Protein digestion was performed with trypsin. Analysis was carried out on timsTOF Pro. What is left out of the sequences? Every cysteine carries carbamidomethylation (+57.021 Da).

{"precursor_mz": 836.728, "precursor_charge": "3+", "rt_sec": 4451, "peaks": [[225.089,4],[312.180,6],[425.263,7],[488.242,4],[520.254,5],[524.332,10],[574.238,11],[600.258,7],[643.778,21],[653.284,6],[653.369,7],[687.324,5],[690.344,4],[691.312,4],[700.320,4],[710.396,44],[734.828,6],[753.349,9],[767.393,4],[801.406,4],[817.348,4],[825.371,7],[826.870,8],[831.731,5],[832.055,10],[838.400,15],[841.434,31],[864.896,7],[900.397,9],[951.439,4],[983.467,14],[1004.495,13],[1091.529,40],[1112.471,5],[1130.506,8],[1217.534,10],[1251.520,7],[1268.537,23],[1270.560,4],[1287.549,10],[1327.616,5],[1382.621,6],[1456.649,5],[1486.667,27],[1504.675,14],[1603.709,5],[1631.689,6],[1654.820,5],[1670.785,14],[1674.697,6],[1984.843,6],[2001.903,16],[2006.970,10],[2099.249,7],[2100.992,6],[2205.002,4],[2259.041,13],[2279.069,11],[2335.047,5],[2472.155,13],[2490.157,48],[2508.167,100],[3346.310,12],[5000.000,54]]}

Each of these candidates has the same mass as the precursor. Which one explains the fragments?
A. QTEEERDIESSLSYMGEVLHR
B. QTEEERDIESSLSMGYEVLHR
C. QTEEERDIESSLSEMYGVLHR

A

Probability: 99%
Fragment matches:
- y2, 312.180
- y3, 425.263
- y4, 524.332
- y5, 653.369
- y6, 710.396
- y7, 841.434
- y8, 1004.495
- y9, 1091.529
- y19, 2279.069
- b9, 1130.506
- b10, 1217.534
- b13, 1504.675
- b17, 1984.843
- b9-H2O, 1112.471
- b10-H2O 2+, 600.258
- b11-NH3, 1287.549
- b11-H2O 2+, 643.778
- b12-H2O 2+, 700.320
- b13-H2O, 1486.667
- b14-H2O 2+, 825.371
- prec, 2508.167